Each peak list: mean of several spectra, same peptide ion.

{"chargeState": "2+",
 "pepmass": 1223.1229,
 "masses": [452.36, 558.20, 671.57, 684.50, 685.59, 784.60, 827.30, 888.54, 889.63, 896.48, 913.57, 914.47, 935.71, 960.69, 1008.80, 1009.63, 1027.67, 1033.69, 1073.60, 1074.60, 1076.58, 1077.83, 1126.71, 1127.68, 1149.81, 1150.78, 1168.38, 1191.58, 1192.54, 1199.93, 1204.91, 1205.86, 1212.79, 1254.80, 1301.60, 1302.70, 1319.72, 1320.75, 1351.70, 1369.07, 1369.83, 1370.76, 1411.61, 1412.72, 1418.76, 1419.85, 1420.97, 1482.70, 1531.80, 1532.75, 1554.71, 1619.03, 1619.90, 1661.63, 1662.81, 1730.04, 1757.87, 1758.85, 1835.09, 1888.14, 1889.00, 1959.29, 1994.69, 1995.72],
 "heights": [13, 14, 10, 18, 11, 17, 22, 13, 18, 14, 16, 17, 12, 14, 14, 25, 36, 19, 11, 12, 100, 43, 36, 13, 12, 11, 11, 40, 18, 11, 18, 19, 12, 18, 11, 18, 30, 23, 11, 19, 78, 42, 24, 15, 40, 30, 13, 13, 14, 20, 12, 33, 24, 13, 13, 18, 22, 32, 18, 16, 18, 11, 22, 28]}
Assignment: (itraq8)-FC(cam)SQSIVQDYELLAASGPR
Match probability: 99%
Modified residues: an iTRAQ 8-plex tag on the N-terminus and carbamidomethylation on C2
Intensity explained: 61%
Bond coverage: 12 of 18
Protein's organism: Arabidopsis thaliana
Stretches of unproven order: C2-Q4, A15-R19
Peaks accounted for: 452.36 is b1, 558.20 is y6, 671.57 is y7, 784.60 is y8, 827.30 is b4, 896.48 is b5-H2O, 913.57 is y9, 914.47 is b5, 1009.63 is b6-H2O, 1027.67 is b6, 1076.58 is y10, 1126.71 is b7, 1127.68 is b7 M+1, 1191.58 is y11, 1192.54 is y11 M+1, 1254.80 is b8, 1302.70 is y12-NH3, 1319.72 is y12, 1320.75 is y12 M+1, 1351.70 is b9-H2O, 1369.83 is b9, 1370.76 is b9 M+1, 1418.76 is y13, 1419.85 is y13 M+1, 1531.80 is y14, 1532.75 is b10, 1619.03 is y15, 1619.90 is y15 M+1, 1757.87 is b12-NH3, 1888.14 is b13, 1889.00 is b13 M+1, 1959.29 is b14

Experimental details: The sample derives from Arabidopsis thaliana. The technique used to fragment the peptides was CID. Fragment masses are of low resolution, good to about 0.5 m/z.